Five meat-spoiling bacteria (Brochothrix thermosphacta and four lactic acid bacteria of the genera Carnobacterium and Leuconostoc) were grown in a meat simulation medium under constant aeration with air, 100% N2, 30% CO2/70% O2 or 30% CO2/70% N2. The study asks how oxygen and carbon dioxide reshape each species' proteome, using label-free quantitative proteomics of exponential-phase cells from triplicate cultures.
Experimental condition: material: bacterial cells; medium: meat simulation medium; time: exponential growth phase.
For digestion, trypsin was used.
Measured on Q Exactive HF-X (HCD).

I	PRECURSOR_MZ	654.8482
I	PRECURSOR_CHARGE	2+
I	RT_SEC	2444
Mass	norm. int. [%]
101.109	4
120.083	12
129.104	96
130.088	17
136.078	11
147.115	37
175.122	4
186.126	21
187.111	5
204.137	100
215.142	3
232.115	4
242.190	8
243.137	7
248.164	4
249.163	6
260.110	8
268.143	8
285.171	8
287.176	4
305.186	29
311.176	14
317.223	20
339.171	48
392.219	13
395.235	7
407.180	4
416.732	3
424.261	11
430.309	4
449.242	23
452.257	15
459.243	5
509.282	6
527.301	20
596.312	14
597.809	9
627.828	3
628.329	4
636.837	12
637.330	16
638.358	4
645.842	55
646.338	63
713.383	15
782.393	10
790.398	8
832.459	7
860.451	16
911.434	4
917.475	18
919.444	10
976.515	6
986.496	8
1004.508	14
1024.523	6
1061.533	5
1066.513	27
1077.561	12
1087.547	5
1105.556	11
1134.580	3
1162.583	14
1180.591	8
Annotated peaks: 204.137 is y2 | 129.104 is y1-H2O | 646.338 is prec-NH3 2+ | 645.842 is prec-H2O 2+ | 147.115 is y1 | 305.186 is y3 | 449.242 is y5 | 186.126 is y2-H2O | 527.301 is b4 | 917.475 is b7 | 130.088 is y1-NH3 | 860.451 is b6 | 713.383 is b5 | 1162.583 is b10 | 596.312 is y6 | 1004.508 is b8 | 392.219 is y4 | 120.083 is Imm-F | 1077.561 is a9 | 1105.556 is b9 | 782.393 is y7 | 285.171 is b2 | 268.143 is b2-NH3 | 986.496 is b8-H2O | 832.459 is a6 | 243.137 is internal IE | 1024.523 is y9 | 976.515 is a8 | 1087.547 is b9-H2O | 459.243 is b7 2+ | 187.111 is y2-NH3 | 911.434 is y8 | 101.109 is Imm-K | 287.176 is y3-H2O | 215.142 is internal IE-CO | 1134.580 is a10
Assignment: QRIEWFGSTGK
Confidence: 0.98
Chemical formula: C59H89N17O17
Calculated monoisotopic mass: 1307.6622 Da
Bond coverage: 9 of 10
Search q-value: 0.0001
Source protein: Fructose-1,6-bisphosphate aldolase, class II (fba, A0A2R7ZQQ4)
Stretches of unproven order: Q1-R2